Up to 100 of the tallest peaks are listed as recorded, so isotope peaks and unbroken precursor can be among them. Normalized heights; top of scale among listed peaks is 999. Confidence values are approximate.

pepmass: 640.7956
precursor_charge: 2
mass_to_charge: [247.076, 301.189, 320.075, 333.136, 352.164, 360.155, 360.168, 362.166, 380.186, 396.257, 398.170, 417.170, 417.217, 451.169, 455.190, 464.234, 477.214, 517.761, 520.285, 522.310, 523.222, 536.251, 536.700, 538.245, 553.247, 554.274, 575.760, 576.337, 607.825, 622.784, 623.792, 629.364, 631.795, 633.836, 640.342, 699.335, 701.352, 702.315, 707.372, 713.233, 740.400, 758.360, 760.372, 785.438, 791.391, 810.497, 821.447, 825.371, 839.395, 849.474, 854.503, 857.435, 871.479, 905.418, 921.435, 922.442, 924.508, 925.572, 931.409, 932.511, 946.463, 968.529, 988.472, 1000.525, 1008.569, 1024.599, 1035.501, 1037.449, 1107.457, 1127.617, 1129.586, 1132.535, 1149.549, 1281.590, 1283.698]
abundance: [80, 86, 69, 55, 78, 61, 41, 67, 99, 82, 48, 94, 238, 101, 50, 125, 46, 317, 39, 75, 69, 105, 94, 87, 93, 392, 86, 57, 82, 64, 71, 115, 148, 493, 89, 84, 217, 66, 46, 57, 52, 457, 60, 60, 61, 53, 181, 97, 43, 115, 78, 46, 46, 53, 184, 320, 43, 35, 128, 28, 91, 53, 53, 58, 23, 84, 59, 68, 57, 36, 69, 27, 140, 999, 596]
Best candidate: MN[Deamidated]LYGFHGGQR
Probability: 0.99
PTMs: deamidation on N2 | Elemental formula: C56H81N17O16S | Calculated mass: 1279.5768 Da | Precursor error: -0.1 ppm | Backbone bonds with an ion: 7 of 10 | Protein: Tenascin-X (TNXB, P22105) | Organism: Homo sapiens | Precursor neutral mass: 1279.577 Da
Fragment ions: 417.217: y4, 554.274: y5, 701.352: y6, 758.360: y7, 921.435: y8, 517.761: y9++, 1149.549: y10, 247.076: b2, 360.155: b3, 523.222: b4, 1132.535: y10-NH3, 631.795: precursor-H2O++

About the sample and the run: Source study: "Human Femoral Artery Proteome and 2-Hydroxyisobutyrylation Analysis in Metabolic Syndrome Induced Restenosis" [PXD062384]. Sample from Homo sapiens. The proteins had been digested by trypsin. For these measurements the instrument was timsTOF Pro. Note that fragments of known charge are reported as if singly charged.